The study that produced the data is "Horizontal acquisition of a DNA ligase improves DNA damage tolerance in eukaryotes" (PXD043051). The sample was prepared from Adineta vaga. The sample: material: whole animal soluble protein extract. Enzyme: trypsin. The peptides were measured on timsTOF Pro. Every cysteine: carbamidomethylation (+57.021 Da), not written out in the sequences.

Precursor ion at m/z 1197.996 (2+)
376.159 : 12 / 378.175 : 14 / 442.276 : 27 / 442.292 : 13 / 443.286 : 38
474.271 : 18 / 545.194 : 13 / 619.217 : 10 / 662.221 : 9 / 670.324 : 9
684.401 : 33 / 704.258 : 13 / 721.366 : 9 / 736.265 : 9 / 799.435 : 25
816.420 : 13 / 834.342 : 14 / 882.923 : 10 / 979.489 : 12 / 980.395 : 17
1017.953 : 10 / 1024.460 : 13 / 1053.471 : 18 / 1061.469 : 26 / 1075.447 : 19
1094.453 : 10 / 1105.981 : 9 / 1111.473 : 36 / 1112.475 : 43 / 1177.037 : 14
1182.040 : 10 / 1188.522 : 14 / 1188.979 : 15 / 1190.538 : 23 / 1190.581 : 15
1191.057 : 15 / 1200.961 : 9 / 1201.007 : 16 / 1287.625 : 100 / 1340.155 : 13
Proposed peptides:
#1 TFEDDQGDDDDDDIDELPVAR: 60%
Observed mass: 2393.977 Da
Fragment annotation:
376.159 : 12 "?" / 378.175 : 14 "?" / 442.276 : 27 "y4" / 442.292 : 13 "?" / 443.286 : 38 "?"
474.271 : 18 "?" / 545.194 : 13 "?" / 619.217 : 10 "?" / 662.221 : 9 "?" / 670.324 : 9 "?"
684.401 : 33 "y6" / 704.258 : 13 "?" / 721.366 : 9 "?" / 736.265 : 9 "b6" / 799.435 : 25 "y7"
816.420 : 13 "?" / 834.342 : 14 "?" / 882.923 : 10 "?" / 979.489 : 12 "?" / 980.395 : 17 "?"
1017.953 : 10 "?" / 1024.460 : 13 "?" / 1053.471 : 18 "?" / 1061.469 : 26 "?" / 1075.447 : 19 "?"
1094.453 : 10 "?" / 1105.981 : 9 "?" / 1111.473 : 36 "?" / 1112.475 : 43 "?" / 1177.037 : 14 "?"
1182.040 : 10 "?" / 1188.522 : 14 "?" / 1188.979 : 15 "prec-18^2" / 1190.538 : 23 "?" / 1190.581 : 15 "?"
1191.057 : 15 "?" / 1200.961 : 9 "?" / 1201.007 : 16 "?" / 1287.625 : 100 "?" / 1340.155 : 13 "?"